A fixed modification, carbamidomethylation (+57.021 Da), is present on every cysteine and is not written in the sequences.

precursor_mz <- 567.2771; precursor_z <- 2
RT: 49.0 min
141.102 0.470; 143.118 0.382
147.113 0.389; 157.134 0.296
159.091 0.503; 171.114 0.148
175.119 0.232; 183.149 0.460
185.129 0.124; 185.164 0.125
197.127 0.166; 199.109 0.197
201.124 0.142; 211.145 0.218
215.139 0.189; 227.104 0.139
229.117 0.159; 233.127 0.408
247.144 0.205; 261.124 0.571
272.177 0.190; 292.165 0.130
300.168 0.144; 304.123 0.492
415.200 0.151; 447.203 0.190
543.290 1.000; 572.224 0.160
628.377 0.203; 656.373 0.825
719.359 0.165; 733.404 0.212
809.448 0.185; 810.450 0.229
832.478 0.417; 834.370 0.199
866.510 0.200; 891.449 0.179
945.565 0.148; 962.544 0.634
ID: IWDLADTDGK (good)
Modifications: none
Molecular formula: C50H76N12O18
Calculated mass: 1132.5401 Da
Explained intensity: 15%
Bonds covered: 3 of 9
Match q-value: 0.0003
Protein match: Epidermal growth factor receptor substrate 15 (EPS15, A0AAA9T353)
Location: 70-79
Organism: Bos taurus
Neutral mass: 1132.540 Da
Annotation: 147.113 (y1); 159.091 (immonium W); 272.177 (a2); 300.168 (b2); 415.200 (b3); 719.359 (y7); 834.370 (y8)
Probably mixed in: RSLGEIPIVESEIKK [z=3] - 543.290 (b5); 656.373 (b6); 832.478 (y7); 866.510 (b8); 945.565 (y8)

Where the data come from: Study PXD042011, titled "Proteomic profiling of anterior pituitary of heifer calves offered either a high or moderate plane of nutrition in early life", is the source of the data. In terms of species, the sample is from Bos taurus. Experimental condition: material: anterior pituitary; time: 21 weeks of age. Digestion: trypsin. Mass spectrometer Q Exactive HF, fragmentation HCD.